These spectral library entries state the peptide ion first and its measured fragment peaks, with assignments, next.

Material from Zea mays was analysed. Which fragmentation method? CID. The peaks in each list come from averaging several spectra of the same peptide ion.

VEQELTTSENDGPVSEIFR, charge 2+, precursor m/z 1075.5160
228.131 314
266.151 322
322.184 230 y2+
329.156 331
366.130 260
387.188 184
434.203 201
435.267 418 y3+
457.139 179
470.201 226
486.211 256 b4+
500.230 472 int EQEL
502.187 169
503.181 207
525.293 243
541.250 196
571.298 267 a5+
572.304 559
582.282 173 b5-NH3+
583.272 175
589.312 307
599.295 510 b5+
601.299 252
602.316 169
608.858 273
626.249 243
633.320 284 y5-H2O+
634.286 194
651.337 999 y5+
653.332 205
670.317 171
672.353 215 a6+
681.321 339
684.322 271
687.330 164
688.240 275
688.302 209
697.322 192
700.337 911 b6+
732.790 250
740.320 301
756.398 263
782.400 382
783.380 252 b7-H2O+
784.374 166 b7-NH3+
796.287 258
801.385 269 b7+
817.357 186
832.360 226
835.362 307
850.400 482
863.070 341
872.430 190
889.418 378
889.846 329
904.481 258 y8+
905.471 461
912.322 166
915.418 230
919.896 269
935.880 286
954.934 222
958.435 241
961.404 263
962.951 254
988.482 222
991.903 260
1019.513 267 y9+
1025.812 239
1028.254 254
1030.461 188
1035.450 318
1053.356 203
1057.985 309
1066.930 476
1068.000 245
1068.943 190
1078.031 312
1078.488 459
1078.808 171
1113.432 192
1124.075 213
1132.491 241
1133.543 416 y10+
1141.534 258
1141.950 224
1170.484 275
1171.580 224
1180.534 282
1194.462 213
1198.020 245
1228.585 613
1246.561 166
1250.486 169
1301.514 275
1338.564 186
1349.607 318 y12+
1377.657 222
1452.657 198
1551.577 613
Posterior probability: 99%